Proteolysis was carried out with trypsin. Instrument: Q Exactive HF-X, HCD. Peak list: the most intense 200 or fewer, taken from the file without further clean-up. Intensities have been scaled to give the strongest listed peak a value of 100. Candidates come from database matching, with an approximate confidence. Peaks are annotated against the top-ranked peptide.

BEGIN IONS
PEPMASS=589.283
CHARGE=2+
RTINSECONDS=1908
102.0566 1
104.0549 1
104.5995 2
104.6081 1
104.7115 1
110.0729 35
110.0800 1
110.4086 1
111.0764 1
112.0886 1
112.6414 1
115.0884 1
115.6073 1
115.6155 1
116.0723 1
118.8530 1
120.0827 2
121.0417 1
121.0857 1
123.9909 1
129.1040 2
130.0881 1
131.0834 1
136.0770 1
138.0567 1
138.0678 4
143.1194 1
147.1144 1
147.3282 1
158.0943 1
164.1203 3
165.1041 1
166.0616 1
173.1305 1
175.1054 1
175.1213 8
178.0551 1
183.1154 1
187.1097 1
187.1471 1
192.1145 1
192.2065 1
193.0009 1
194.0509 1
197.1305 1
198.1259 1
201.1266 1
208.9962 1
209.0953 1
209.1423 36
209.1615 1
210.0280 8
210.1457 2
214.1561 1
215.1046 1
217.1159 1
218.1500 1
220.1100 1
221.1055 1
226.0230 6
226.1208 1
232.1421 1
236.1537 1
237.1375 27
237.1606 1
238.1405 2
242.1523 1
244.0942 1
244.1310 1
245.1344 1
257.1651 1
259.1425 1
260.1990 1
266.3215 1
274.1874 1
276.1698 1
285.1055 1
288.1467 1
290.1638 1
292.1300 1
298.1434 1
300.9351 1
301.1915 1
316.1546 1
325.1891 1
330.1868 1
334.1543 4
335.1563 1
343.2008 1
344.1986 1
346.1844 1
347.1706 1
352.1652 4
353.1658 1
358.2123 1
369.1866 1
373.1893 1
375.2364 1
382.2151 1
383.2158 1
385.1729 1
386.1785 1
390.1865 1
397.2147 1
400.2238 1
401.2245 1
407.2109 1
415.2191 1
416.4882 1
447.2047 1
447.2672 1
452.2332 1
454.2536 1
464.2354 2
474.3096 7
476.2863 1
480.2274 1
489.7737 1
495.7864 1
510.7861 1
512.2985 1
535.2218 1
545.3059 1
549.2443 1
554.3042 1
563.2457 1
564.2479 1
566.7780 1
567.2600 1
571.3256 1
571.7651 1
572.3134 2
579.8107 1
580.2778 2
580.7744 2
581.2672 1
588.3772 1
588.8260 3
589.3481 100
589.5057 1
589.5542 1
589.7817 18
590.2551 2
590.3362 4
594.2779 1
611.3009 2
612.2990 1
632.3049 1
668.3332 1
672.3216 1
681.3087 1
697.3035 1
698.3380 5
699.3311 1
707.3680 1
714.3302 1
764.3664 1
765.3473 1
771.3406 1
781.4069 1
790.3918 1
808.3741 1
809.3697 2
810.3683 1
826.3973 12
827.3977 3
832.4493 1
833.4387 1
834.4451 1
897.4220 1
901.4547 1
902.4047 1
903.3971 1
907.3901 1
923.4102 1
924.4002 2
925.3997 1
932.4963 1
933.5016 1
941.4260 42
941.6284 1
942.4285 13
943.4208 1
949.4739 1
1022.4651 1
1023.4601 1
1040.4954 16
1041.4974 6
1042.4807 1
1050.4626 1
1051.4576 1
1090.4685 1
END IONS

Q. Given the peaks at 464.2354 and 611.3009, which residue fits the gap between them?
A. Gap of 147.0655 observed, consistent with residue mass 147.0684 for phenylalanine (F).

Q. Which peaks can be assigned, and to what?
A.
175.1213  y1
276.1698  y2
407.2109  y3
464.2354  y4
611.3009  y5
698.3380  y6
826.3973  y7
941.4260  y8
1040.4954  y9
237.1375  b2
352.1652  b3
480.2274  b4
567.2600  b5
714.3302  b6
158.0943  y1-NH3
259.1425  y2-NH3
390.1865  y3-NH3
447.2047  y4-NH3
594.2779  y5-NH3
681.3087  y6-NH3
809.3697  y7-NH3
923.4102  y8-H2O
924.4002  y8-NH3
334.1543  b3-H2O
549.2443  b5-H2O
697.3035  b6-NH3
209.1423  a2
452.2332  a4
580.2778  prec-H2O++
187.1097  int(VD-CO)
215.1046  int(VD)
244.0942  int(DQ)
292.1300  int(SFG)
104.0549  imm. M
110.0729  imm. H
112.0886  imm. R-NH3
120.0827  imm. F
111.0764  imm. H iso1
121.0857  imm. F iso1
210.1457  a2 iso1
238.1405  b2 iso1
335.1563  b3-H2O iso1
353.1658  b3 iso1
580.7744  prec-H2O++ iso1
612.2990  y5 iso1
810.3683  y7-NH3 iso1
827.3977  y7 iso1
925.3997  y8-NH3 iso1
942.4285  y8 iso1
1041.4974  y9 iso1

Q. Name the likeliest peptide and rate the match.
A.
1) HVDQSFGMTR, almost certain

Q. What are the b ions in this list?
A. b2, b3, b4, b5 and b6.

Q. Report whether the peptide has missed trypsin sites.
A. Count: 0.